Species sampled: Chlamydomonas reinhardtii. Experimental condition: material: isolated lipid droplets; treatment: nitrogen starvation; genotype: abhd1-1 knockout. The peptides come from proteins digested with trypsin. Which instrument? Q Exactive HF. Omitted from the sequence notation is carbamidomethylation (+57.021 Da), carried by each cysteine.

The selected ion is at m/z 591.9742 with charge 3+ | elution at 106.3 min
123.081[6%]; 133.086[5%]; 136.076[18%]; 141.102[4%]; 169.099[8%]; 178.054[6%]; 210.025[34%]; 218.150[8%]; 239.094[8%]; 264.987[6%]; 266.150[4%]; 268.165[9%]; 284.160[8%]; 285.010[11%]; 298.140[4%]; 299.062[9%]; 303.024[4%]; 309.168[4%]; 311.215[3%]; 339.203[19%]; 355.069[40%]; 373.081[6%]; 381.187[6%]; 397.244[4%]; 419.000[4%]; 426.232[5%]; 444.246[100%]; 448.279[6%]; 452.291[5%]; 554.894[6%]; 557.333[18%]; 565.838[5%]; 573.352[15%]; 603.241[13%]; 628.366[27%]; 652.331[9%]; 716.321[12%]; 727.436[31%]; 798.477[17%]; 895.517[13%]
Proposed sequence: GM[Oxidation]DPSVLYPAVAIPEAK - 99%
Molecular formula: C80H128N18O25S; Precursor mass error: -0.6 ppm; Intensity explained: 64%; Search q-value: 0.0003; Residues whose order the peaks leave open: G1-V6, P14-E15, A16-K17
Annotation: 218.150 [y(2)], 444.246 [y(4)], 557.333 [y(5)], 628.366 [y(6)], 727.436 [y(7)], 798.477 [y(8)], 895.517 [y(9)], 603.241 [b(6)], 716.321 [b(7)], 426.232 [y(4)-H2O], 652.331 [b(7)-CH4SO], 141.102 [PA-CO internal], 169.099 [PA internal], 266.150 [PSV-H2O internal], 268.165 [PAV internal], 284.160 [PSV internal], 298.140 [PEA internal], 339.203 [PAVA internal], 397.244 [PSVL internal], 136.076 [immonium Y]